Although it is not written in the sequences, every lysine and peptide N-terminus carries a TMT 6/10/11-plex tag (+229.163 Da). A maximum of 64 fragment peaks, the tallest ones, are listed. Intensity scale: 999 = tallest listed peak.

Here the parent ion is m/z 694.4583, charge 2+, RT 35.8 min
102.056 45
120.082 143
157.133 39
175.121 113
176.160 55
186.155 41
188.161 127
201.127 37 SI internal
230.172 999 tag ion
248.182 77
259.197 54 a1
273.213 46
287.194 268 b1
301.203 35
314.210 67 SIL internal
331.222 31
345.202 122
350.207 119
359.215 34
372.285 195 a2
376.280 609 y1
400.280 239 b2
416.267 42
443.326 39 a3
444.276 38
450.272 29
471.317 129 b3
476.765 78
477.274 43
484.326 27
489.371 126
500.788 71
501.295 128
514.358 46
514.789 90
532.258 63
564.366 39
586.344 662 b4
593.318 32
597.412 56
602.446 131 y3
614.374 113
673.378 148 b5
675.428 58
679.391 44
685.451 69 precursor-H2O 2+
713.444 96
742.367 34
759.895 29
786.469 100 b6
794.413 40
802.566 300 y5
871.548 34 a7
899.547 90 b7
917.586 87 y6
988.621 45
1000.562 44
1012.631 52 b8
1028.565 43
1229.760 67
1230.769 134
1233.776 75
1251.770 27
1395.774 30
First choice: GIAN(+0.98)SILIK (very strong)
Monoisotopic mass: 1386.8852 Da
Precursor mass error: +12.1 ppm
Share of listed intensity explained: 61%
Cleavages seen: 8 of 8
Measured neutral mass: 1386.902 Da
Order not fixed by the main ion series: none

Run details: Proteins were subjected to digestion with trypsin. Fragmentation used: HCD.